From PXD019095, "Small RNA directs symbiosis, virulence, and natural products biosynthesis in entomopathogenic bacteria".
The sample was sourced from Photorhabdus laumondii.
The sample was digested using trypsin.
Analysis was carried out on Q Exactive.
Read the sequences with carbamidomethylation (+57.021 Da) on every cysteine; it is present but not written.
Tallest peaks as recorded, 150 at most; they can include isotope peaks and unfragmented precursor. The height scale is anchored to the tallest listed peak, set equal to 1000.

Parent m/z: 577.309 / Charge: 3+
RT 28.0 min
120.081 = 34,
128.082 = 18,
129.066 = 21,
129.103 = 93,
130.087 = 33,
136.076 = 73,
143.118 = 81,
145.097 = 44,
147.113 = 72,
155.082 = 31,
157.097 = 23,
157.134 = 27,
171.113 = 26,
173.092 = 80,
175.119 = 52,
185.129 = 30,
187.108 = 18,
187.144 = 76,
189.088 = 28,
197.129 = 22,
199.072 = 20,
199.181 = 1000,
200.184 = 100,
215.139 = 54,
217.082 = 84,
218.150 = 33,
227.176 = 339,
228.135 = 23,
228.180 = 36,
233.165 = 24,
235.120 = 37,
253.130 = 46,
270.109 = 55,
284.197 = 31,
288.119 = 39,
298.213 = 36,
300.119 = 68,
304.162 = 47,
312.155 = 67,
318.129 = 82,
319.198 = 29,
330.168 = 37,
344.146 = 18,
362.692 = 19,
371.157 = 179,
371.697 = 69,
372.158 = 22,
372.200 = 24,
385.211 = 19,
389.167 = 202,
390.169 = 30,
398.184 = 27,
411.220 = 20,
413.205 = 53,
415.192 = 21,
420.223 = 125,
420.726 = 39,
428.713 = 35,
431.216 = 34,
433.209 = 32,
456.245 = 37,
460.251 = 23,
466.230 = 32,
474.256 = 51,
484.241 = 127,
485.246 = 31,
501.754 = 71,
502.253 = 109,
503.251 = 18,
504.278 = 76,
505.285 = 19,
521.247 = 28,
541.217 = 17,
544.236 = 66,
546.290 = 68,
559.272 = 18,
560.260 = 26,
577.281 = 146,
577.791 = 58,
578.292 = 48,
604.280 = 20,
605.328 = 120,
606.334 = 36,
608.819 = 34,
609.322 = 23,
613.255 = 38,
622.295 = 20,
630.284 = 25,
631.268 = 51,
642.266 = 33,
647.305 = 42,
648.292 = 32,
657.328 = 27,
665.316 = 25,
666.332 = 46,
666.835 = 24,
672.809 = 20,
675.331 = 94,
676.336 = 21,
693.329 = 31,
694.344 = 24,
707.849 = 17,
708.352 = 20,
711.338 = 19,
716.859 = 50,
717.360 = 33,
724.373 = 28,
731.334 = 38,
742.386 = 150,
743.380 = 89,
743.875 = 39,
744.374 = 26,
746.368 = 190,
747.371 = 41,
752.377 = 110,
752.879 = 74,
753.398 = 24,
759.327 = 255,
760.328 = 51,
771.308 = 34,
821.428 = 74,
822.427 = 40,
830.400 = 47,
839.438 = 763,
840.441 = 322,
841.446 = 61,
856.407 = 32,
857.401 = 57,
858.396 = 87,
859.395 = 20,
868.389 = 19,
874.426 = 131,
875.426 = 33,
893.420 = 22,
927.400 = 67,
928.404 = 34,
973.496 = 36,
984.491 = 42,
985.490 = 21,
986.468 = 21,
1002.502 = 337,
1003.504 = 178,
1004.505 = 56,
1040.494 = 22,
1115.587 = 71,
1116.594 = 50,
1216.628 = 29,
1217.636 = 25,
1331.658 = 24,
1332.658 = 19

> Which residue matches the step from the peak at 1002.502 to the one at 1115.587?
A residue mass of 113.084, that of leucine or isoleucine (L/I), matches the observed gap of 113.085.

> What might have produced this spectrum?
LIATDTIYPHTGQTAK (0.99)

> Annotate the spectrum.
y1 (147.11), y2 (218.15), y3 (319.20), y5 (504.28), y6 (605.33), y7 (742.39), y7(2+) (371.70), y8 (839.44), y8(2+) (420.22), y9 (1002.50), y9(2+) (501.75), y10 (1115.59), y11 (1216.63), y11(2+) (608.82), y12 (1331.66), y12(2+) (666.33), y13(2+) (716.86), y14(2+) (752.38), b2 (227.18), b3 (298.21), y1-18 (129.10), y1-17 (130.09), y7-18 (724.37), y7-18(2+) (362.69), y8-18 (821.43), y8-18(2+) (411.22), y9-18 (984.49), y12-18(2+) (657.33), y13-18(2+) (707.85), y13-17(2+) (708.35), a2 (199.18), internal AT-28 (145.10), internal AT-18 (155.08), internal IA-28 (157.13), internal AT (173.09), internal IA (185.13), internal TI-28 (187.14), internal TD-28 (189.09), internal TI-18 (197.13), internal TD-18 (199.07), internal TI (215.14), internal TD (217.08), internal PH (235.12), internal ATD-18 (270.11), internal ATD (288.12), internal TDT-18 (300.12), internal DTI-18 (312.16), internal TDT (318.13), internal DTI (330.17), internal ATDT (389.17), internal YPH (398.18), internal TDTI (431.22), internal PHTGQ (521.25), internal PHTGQT (622.30), immonium Y (136.08), a2 isotope (200.18), b2 isotope (228.18), y7(2+) isotope (372.20), internal ATDT isotope (390.17), y8(2+) isotope (420.73), y5 isotope (505.29), y6 isotope (606.33), y11(2+) isotope (609.32), y12(2+) isotope (666.84), y13(2+) isotope (717.36), y7 isotope (743.38), y7 2nd isotope (744.37), y14(2+) isotope (752.88), y8-18 isotope (822.43), y8 isotope (840.44), y8 2nd isotope (841.45), y9-18 isotope (985.49), y9 isotope (1003.50), y9 2nd isotope (1004.51), y10 isotope (1116.59), y11 isotope (1217.64), y12 isotope (1332.66)

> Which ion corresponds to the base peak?
m/z 199.181 represents a2, namely the first 2 residues (LI), charge 1+, minus CO.